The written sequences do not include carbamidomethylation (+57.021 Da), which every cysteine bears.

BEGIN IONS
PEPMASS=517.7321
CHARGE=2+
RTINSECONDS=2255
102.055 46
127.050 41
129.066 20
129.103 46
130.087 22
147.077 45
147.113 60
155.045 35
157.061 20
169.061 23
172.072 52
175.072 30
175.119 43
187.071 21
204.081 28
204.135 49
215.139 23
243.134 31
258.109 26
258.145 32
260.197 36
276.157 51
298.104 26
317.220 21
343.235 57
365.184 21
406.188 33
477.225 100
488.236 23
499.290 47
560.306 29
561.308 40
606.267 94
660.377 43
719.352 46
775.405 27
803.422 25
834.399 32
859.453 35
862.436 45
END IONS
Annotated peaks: 102.055 a1+, 169.061 b2-H2O+, 175.119 y1+, 187.071 b2+, 298.104 b3-H2O+, 406.188 y3+, 477.225 y4+, 606.267 y5+, 719.352 y6+
Shortlist:
#1 EGELEAACR [high]
PTMs: only the fixed ones; Molecular formula: C40H67N13O17S; Calculated mass: 1033.4499 Da; Error: -0.2 ppm; Share of listed intensity explained: 28%; Measured neutral mass: 1033.450 Da; Residues the ladder does not order: E1-G2, A7-C8

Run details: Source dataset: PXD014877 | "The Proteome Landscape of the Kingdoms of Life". Sample details: organism: Gallus gallus; fraction: high-pH fraction 7. Proteins were proteolysed with trypsin. Tandem mass spectra were obtained on Q Exactive by means of HCD fragmentation.